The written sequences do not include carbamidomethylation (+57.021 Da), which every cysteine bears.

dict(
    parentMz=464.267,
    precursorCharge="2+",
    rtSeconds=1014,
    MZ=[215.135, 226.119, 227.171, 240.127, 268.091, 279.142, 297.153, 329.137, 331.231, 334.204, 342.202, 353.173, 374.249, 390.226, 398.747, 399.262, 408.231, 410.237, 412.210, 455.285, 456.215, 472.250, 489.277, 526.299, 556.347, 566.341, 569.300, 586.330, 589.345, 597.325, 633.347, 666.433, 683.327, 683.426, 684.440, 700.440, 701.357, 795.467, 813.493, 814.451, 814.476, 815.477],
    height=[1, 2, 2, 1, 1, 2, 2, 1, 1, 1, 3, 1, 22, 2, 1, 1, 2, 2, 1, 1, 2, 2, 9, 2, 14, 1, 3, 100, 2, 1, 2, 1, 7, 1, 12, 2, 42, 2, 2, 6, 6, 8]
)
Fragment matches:
586.330 → y5
701.357 → y6
374.249 → y3
489.277 → y4
342.202 → b3
569.300 → y5-17
472.250 → y4-17
First choice: LIDPDKAR
Probability correct: 0.99
Lower-ranked matches: none close
PTMs: none; Share of listed intensity explained: 65%; Protein: Glutathione hydrolase proenzyme (CCNA_01035, A0A0H3C5B7); Protein positions: 418-425; Protein's organism: Caulobacter vibrioides; Neutral mass: 926.519 Da; Residues the ladder does not order: K6-R8

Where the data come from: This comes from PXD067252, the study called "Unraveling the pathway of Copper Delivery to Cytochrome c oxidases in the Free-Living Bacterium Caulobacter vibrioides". Sample origin: Caulobacter vibrioides NA1000. Sample conditions: strain: NA1000; material: whole cells. The peptides result from digestion with trypsin. Instrument: timsTOF Pro.